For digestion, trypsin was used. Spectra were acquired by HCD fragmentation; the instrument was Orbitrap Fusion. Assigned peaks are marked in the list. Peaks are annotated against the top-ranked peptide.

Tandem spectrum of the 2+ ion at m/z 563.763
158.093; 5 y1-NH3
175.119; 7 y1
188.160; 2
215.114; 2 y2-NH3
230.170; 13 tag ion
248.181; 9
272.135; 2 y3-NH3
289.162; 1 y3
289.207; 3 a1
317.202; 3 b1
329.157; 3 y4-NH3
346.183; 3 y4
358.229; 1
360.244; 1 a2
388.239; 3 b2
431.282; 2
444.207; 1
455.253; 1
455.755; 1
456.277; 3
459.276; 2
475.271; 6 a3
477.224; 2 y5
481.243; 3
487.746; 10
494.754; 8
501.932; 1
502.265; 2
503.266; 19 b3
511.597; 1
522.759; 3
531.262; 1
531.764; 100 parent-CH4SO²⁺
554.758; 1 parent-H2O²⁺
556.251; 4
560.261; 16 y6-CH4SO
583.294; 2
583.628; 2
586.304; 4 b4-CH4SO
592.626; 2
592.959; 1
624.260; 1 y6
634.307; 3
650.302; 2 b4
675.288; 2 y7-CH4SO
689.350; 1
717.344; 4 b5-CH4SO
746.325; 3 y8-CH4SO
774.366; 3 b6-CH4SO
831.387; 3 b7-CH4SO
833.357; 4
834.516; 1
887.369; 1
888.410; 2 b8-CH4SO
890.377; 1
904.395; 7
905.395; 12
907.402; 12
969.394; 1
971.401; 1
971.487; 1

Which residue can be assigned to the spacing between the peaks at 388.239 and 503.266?
The two peaks differ by 115.027; this matches aspartate (D), residue mass 115.027.

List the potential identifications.
(tmt)-SADM(ox)MGGGR (good, 95%)

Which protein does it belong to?
AFG3 like matrix AAA peptidase subunit 2, isoform A (Afg3l2, Q8T4G5), residues 291 to 299.

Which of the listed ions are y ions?
y1, y3, y4, y5 and y6.

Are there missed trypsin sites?
It has none.

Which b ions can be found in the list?
b1, b2, b3 and b4.